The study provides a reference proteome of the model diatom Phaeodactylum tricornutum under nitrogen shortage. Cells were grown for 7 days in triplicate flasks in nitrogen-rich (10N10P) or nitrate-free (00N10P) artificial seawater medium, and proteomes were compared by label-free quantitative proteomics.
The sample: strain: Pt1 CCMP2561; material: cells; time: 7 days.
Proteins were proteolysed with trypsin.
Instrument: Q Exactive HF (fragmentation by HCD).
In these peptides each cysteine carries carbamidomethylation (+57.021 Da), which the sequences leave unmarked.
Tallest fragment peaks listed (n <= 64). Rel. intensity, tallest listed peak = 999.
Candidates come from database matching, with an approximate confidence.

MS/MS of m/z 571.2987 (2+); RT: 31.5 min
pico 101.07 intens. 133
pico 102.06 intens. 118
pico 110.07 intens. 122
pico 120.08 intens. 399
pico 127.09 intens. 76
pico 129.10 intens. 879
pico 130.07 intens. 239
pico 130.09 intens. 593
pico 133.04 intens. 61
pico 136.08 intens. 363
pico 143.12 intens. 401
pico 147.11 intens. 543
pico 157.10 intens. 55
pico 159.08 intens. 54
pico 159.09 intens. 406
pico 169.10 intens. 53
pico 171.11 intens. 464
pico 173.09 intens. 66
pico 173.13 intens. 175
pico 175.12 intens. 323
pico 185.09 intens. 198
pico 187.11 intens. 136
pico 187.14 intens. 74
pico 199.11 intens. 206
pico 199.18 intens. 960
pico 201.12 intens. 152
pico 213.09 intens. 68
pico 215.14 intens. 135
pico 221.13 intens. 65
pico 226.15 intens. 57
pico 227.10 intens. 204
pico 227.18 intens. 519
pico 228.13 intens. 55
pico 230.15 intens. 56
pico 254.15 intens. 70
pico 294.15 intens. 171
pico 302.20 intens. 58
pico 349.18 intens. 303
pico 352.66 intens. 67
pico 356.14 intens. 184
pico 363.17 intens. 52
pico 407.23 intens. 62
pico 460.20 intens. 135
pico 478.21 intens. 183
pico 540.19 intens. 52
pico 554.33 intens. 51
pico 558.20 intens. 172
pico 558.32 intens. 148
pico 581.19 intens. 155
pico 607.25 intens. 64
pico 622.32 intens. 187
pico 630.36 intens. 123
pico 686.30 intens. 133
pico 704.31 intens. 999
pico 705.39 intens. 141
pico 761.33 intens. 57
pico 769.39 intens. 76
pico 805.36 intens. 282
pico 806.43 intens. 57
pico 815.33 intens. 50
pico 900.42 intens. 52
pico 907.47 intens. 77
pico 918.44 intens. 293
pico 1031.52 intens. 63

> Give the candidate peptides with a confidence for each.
{"VATTFSQLM(+15.99)K": 0.99}

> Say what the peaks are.
imm(Q) 101.07
imm(F) 120.08
y1-H2O 129.10
y1-NH3 130.09
a2 143.12
y1 147.11
b2 171.11
y2-CH4SO 230.15
b3-H2O 254.15
y2 294.15
int. FSQ 363.17
y3 407.23
y5-CH4SO 558.32
y5 622.32
y6-CH4SO 705.39
y6 769.39

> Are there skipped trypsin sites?
None present.

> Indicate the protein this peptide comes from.
ATP synthase subunit O, mitochondrial (PTTT1_LOCUS46706, A0A8J9SHL9), residues 133 to 142.

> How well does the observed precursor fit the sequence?
The theoretical value, m/z 571.2997, yields a relative error of -1.8 ppm.

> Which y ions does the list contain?
y1, y2, y3, y5 and y6.